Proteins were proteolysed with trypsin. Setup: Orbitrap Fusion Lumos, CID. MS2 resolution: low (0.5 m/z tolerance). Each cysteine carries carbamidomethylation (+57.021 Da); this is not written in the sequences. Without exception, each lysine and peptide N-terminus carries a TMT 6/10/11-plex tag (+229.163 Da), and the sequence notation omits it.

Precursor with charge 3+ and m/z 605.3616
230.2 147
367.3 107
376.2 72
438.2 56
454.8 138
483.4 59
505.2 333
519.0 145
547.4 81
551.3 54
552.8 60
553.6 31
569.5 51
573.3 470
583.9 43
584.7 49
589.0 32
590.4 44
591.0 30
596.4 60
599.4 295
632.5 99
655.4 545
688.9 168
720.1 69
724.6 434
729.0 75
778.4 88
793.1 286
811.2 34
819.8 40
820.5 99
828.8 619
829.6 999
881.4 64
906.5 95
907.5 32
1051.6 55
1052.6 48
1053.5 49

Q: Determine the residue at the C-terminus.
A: Lysine, i.e. K.

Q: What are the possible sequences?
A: {"HALKGAGTDEK": 0.99}

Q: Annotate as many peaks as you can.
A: {"367.3": "b1", "376.2": "y1", "438.2": "b2", "454.8": "b4++", "505.2": "y2", "519.0": "b6++", "547.4": "b7++", "551.3": "b3", "589.0": "b8-H2O++", "599.4": "precursor-H2O+++", "632.5": "y8++", "655.4": "b9++", "688.9": "y9++", "720.1": "b10++", "724.6": "y10++", "778.4": "y5", "906.5": "y7", "907.5": "y7 iso1"}